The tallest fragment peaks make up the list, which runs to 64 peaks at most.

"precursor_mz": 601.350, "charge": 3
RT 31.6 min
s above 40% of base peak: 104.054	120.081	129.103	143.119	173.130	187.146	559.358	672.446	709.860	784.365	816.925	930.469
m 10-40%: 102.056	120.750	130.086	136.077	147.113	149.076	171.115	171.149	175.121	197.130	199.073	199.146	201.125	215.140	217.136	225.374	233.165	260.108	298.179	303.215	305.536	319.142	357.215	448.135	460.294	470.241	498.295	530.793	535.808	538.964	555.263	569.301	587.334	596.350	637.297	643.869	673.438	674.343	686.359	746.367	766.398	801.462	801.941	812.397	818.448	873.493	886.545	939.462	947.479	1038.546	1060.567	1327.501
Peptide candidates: {"SLTTIIILETAKENAGK": 0.90}
PTMs: none; Elemental formula: C79H140N20O27; From protein: Methyl-accepting chemotaxis protein (C3Y92_15745, A0A4P6HPI9); Precursor neutral mass: 1801.028 Da
Assignments:
a2	173.130
y1-H2O	129.103
y9-NH3	930.469
b2	201.125
y10	1060.567
y12^2	643.869
y9	947.479
y15^2	801.462
b5-H2O	498.295
y10^2	530.793
y11^2	587.334
y8	818.448
y1	147.113
y1-NH3	130.086
immonium E	102.056

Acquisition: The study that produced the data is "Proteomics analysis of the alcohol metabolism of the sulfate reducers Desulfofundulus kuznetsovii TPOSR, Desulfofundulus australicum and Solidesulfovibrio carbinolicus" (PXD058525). The sample: material: cells; genotype: wild type; treatment: electron donor: ethanol; dose: 20 mM; medium: sulfate basal medium with cobalt and vitamin B12; time: mid-exponential phase. Digest: trypsin. Acquisition: HCD on Orbitrap Exploris 480.